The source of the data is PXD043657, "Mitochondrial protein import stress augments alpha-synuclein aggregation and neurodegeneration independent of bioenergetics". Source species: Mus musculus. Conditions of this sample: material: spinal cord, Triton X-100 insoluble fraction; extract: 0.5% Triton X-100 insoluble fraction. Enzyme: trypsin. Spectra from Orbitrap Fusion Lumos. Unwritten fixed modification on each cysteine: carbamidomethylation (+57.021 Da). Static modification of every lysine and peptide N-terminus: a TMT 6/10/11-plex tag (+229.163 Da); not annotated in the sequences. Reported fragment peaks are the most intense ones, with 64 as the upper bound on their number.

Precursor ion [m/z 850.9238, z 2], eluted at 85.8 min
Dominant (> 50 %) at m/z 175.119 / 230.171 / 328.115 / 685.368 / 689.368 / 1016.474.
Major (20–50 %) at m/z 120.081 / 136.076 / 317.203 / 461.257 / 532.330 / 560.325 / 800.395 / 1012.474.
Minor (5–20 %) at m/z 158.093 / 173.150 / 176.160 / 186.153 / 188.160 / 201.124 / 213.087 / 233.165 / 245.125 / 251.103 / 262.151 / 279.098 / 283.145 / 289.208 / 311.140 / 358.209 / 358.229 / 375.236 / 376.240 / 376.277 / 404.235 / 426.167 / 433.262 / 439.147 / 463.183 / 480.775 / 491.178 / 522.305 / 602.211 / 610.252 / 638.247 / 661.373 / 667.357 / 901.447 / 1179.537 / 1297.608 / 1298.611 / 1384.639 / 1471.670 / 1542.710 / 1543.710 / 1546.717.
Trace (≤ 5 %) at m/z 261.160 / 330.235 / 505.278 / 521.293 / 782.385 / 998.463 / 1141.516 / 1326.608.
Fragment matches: y1 175.119; y2 262.151; y3 375.236; y4 522.305; y5 685.368; y6 800.395; y8 1012.474; y9 1141.516; y11 1297.608; y12 1384.639; b1 317.203; b2 404.235; b3 461.257; b4 560.325; b5 689.368; b7 901.447; b8 1016.474; b9 1179.537; b10 1326.608; y1-NH3 158.093; y2-NH3 245.125; y3-NH3 358.209; y4-NH3 505.278; y5-H2O 667.357; y6-H2O 782.385; b8-H2O 998.463; a1 289.208; a2 376.240; a3 433.262; a4 532.330; a5 661.373; a10 1298.611; int. LS 201.124; int. PD 213.087; int. FL-CO 233.165; int. DY-CO 251.103; int. FL 261.160; int. DY 279.098; int. YF-CO 283.145; int. YF 311.140; int. PDD 328.115; int. DYF 426.167; int. PDDY 491.178; int. PDDYF 638.247; F immonium 120.081; Y immonium 136.076; tag ion 230.171
Top hit: SSGVEPDDYFLSR
Confidence in the match: 99%
Alternatives: none
Modified residues: only the fixed ones
Share of listed intensity explained: 88%
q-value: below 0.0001
Protein match: Nuclease EXOG, mitochondrial (Exog, Q8C163)
Residues: 334-346
Protein's organism: Mus musculus
Precursor neutral mass: 1699.833 Da